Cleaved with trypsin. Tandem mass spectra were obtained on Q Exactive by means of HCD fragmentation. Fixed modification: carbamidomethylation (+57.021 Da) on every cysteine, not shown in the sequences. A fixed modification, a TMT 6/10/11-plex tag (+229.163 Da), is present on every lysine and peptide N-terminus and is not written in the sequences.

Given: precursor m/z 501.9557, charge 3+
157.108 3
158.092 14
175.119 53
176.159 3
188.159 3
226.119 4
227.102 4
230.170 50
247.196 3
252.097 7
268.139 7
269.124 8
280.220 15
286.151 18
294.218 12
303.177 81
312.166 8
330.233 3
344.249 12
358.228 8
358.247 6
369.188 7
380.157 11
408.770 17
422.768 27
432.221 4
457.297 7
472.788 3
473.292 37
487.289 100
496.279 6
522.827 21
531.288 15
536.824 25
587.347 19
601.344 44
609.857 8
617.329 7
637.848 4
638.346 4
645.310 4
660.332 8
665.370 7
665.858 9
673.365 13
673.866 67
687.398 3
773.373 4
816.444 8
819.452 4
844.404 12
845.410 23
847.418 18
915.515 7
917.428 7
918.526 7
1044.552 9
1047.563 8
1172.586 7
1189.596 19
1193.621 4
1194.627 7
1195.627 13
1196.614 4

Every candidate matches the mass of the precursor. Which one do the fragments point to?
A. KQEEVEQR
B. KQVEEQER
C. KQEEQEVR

KQEEVEQR, choice A.

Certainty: 99%
Peak annotations: 487.289 -> b(4)++, 303.177 -> y(2), 175.119 -> y(1), 230.170 -> whole tag, 601.344 -> b(6)++, 422.768 -> b(3)++, 536.824 -> b(5)++, 286.151 -> y(2)-NH3, 531.288 -> y(4), 158.092 -> y(1)-NH3, 294.218 -> b(1)++, 660.332 -> y(5), 665.370 -> b(7)++, 917.428 -> y(7), 496.279 -> precursor-NH3+++, 358.247 -> b(2)++, 432.221 -> y(3), 157.108 -> y(1)-H2O